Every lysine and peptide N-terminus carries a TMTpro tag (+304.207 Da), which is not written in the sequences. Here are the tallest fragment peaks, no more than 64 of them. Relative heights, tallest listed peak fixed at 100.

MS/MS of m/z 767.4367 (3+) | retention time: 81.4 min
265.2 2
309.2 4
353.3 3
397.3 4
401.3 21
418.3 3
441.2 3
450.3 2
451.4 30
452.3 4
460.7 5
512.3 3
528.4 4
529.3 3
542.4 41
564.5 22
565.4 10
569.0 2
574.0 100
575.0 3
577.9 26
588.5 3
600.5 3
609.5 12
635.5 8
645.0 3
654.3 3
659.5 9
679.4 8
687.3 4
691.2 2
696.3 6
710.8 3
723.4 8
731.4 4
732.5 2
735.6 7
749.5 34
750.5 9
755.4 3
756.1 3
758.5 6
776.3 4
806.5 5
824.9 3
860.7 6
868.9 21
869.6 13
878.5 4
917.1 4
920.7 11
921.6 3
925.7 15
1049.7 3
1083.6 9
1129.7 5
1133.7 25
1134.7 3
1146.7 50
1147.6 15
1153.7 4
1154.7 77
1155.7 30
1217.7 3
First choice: IGLAFNYAPGNENALK
Confidence: near certain
Modified residues: only the fixed ones; Chemical formula: C93[13C]14H168N22[15N]4O29; Monoisotopic mass: 2299.2822 Da; Explained intensity: 75%; Cleavages seen: 13 of 15; Species: Drosophila melanogaster; Neutral mass: 2299.288 Da; Order not shown by the fragments: G2-L3, G10-N11
Annotated peaks: 451.4 [y1], 564.5 [y2], 635.5 [y3], 749.5 [y4], 878.5 [y5], 1049.7 [y7], 1146.7 [y8], 574.0 [y8++], 1217.7 [y9], 609.5 [y9++], 418.3 [b1], 588.5 [b3], 659.5 [b4], 806.5 [b5], 920.7 [b6], 1083.6 [b7], 542.4 [b7++], 1154.7 [b8], 577.9 [b8++], 868.9 [b14++], 925.7 [b15++], 1129.7 [y8-NH3], 452.3 [y1 M+1], 565.4 [y2 M+1], 750.5 [y4 M+1], 921.6 [b6 M+1], 1147.6 [y8 M+1], 1155.7 [b8 M+1]

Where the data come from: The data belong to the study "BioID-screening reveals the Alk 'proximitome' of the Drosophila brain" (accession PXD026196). Sample organism: Drosophila melanogaster. The sample: material: larval brain; extract: streptavidin pull-down of biotinylated proteins. Digestion protease: trypsin. Fragmentation: CID; instrument: Orbitrap Fusion Lumos. Expect fragment mass errors of up to 0.5 m/z.